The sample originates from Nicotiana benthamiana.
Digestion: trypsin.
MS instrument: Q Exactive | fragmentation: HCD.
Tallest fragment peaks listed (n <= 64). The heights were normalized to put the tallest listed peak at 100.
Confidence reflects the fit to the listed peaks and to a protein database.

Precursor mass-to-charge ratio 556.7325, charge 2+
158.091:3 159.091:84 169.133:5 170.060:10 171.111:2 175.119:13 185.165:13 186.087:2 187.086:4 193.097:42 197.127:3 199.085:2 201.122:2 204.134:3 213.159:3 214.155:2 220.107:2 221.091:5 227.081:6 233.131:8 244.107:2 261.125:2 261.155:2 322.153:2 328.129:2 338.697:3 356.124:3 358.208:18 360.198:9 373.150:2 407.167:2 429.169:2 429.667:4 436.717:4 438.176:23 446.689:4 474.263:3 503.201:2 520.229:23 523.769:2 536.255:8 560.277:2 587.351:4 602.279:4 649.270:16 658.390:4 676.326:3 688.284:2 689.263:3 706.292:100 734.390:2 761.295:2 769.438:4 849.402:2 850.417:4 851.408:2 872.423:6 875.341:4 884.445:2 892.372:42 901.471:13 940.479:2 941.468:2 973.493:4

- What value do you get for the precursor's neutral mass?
  1111.450 Da = 2 × (m/z − 1.00728).

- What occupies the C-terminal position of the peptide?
  Residue: arginine (R).

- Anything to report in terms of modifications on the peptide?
  Yes: carbamidomethylation on C6.

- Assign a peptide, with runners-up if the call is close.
  GYWGEC(cam)GQR
Probability correct: 0.99

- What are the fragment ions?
  175.12 y1; 360.20 y3; 520.23 y4; 649.27 y5; 706.29 y6; 892.37 y7; 446.69 y7++; 221.09 b2; 407.17 b3; 158.09 y1-NH3; 503.20 y4-NH3; 688.28 y6-H2O; 689.26 y6-NH3; 875.34 y7-NH3; 438.18 y7-NH3++; 193.10 a2; 186.09 internal GQ; 244.11 internal WG; 373.15 internal WGE; 159.09 imm W
Probable second peptide in the scan: LVDQALGNGVK/2 at m/z 557.32, with 213.16 b2; 474.26 y5; 587.35 y6; 658.39 y7; 901.47 y9